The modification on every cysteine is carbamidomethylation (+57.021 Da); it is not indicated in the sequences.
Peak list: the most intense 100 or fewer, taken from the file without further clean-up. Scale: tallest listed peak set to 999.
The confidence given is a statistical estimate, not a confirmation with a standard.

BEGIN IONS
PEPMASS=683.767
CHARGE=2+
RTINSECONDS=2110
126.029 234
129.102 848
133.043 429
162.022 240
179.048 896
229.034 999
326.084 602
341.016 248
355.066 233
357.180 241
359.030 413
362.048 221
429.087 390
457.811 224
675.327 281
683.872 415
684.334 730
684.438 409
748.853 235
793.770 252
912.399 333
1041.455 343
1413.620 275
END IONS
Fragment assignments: 179.048 = y1, 326.084 = y2, 912.399 = b8, 1041.455 = b9, 133.043 = Imm-C(cam)
Top hit: KFYEGTADEM(+15.99)C
Match confidence: 90%
PTMs: oxidation on M10; Matched intensity: 27%; From protein: Hydroxyacylglutathione hydrolase, mitochondrial (HAGH, Q16775); Position in protein: 191-201; Order not fixed by the main ion series: K1-D8

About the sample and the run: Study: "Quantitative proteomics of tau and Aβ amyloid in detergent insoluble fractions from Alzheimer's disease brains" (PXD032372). This sample is of Homo sapiens origin. Conditions of this sample: material: frontal cortex; clinical group: Alzheimer's disease. For digestion, Lys-N was used. Precursors were fragmented using HCD; instrument: Orbitrap Eclipse.